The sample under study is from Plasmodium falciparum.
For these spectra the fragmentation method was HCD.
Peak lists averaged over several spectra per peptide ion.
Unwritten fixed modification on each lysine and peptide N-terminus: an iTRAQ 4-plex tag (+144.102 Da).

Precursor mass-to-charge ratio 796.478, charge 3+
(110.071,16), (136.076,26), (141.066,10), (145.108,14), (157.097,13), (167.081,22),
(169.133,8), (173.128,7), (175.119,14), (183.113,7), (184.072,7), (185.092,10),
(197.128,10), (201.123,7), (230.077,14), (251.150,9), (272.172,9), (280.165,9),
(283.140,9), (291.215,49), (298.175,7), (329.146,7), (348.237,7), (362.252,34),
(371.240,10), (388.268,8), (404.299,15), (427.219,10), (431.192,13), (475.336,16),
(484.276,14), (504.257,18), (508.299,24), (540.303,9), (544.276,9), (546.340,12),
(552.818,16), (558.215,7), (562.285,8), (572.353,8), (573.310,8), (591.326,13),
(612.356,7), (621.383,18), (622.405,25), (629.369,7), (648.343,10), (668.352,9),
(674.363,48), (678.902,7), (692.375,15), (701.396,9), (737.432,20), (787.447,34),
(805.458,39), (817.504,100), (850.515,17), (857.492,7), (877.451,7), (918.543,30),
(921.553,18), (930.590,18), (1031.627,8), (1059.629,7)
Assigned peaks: {"175.119": "y1", "272.172": "y2", "371.240": "y3", "508.299": "y4", "621.383": "y5", "817.504": "y7", "930.590": "y8", "1059.629": "y9", "678.902": "y12 2+", "591.326": "b4", "692.375": "b5", "805.458": "b6", "918.543": "b7", "1031.627": "b8", "573.310": "b4-H2O", "674.363": "b5-H2O", "787.447": "b6-H2O", "157.097": "PS-CO internal", "167.081": "PS-H2O internal", "169.133": "PV-CO internal", "173.128": "SL-CO internal", "183.113": "SL-H2O internal", "185.092": "PS internal", "197.128": "PV internal", "201.123": "SL internal", "251.150": "LH internal", "280.165": "LPS-H2O internal", "298.175": "LPS internal", "427.219": "PSLE internal", "540.303": "PSLEL internal", "546.340": "PVLHV internal", "562.285": "PSYTL internal", "110.071": "H immonium", "136.076": "Y immonium", "145.108": "cleaved tag"}
Rank 1: VPSYTLILPSLELPVLHVPR
Posterior probability: 99%
Also possible: none close
Molecular formula: C111[13C]3H187N26[15N]O28
Monoisotopic mass: 2386.4110 Da
Matched intensity: 61%
Bonds covered: 13 of 19